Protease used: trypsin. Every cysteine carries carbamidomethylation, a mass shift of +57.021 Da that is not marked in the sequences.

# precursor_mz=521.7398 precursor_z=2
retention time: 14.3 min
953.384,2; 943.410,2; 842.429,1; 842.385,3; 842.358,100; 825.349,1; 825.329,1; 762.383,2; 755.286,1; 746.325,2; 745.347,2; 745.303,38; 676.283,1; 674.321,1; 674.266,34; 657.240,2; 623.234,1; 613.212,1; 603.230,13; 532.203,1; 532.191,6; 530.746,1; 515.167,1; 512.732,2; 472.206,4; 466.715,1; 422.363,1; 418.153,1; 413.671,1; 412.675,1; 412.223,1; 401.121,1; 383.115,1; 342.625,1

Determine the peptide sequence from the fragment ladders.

With a charge of 2+, the precursor at m/z 521.7398 amounts to 1041.465 Da as a neutral molecule.

y series, read from the C-terminus, starting from water plus a proton (19.018):
y? 418.153: +399.135 = unidentified residues
y? 532.191: +114.038 = N
y? 603.230: +71.039 = A
y? 674.266: +71.036 = A
y? 745.303: +71.037 = A
y? 842.358: +97.055 = P
y? 943.410: +101.052 = T
Beyond the last y ion, up to the whole peptide (MH+): 99.06 = V

From these steps alone: VTPAAAN[399.135].

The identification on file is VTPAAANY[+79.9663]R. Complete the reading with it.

399.135 Da is Y[+79.9663]R, whose residues add up to 399.131.
Peptide mass: 1041.464 Da (calculated).

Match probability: 99%
Assigned peaks: 842.36 -> y7, 745.30 -> y6, 674.27 -> y5, 603.23 -> y4, 532.19 -> y3, 472.21 -> y8++, 943.41 -> y8, 512.73 -> precursor-H2O++, 657.24 -> y5-NH3, 401.12 -> y2-NH3, 515.17 -> y3-NH3, 825.33 -> y7-NH3, 418.15 -> y2